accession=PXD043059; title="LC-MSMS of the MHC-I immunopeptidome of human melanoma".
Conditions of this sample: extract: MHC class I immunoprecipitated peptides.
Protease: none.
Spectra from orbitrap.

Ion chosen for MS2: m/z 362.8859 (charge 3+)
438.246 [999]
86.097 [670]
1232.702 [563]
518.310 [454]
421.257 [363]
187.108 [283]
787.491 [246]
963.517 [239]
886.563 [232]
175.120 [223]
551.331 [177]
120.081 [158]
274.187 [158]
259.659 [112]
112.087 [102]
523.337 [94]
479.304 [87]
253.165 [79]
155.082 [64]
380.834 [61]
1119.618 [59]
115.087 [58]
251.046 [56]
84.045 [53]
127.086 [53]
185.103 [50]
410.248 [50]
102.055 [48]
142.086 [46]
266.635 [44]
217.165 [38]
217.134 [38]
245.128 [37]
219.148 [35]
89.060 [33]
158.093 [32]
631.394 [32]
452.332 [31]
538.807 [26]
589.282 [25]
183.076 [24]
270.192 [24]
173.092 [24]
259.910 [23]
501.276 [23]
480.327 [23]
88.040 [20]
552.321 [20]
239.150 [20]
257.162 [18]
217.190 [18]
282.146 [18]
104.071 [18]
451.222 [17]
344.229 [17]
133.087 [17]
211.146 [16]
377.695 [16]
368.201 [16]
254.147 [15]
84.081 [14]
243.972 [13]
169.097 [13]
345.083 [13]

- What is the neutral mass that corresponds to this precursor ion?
  With 1.00728 as the proton mass, (m/z − 1.00728) × 3 = 1085.636 Da.

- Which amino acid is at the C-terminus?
  Arginine, i.e. R.

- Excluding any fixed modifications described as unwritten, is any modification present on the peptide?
  None.

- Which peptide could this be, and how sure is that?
  EAVRLPFVR
Match confidence: secure

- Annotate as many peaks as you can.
  - imm E-18, 84.045
- imm L/I, 86.097
- a1, 102.055
- imm R-17, 112.087
- imm F, 120.081
- y1-17, 158.093
- a2, 173.092
- y1, 175.120
- b2-18, 183.076
- LP internal, 211.146
- PF-28 internal, 217.134
- PF internal, 245.128
- y2-17, 257.162
- y4^2+, 259.659
- RL internal, 270.192
- y2, 274.187
- b3-18, 282.146
- y3, 421.257
- b4-18, 438.246
- y8^2+, 479.304
- y4, 518.310
- b5-18, 551.331
- b5-17, 552.321
- y5, 631.394
- y6, 787.491
- y7, 886.563

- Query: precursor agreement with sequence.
  The calculated m/z is 362.8855, so the error is +1.2 ppm.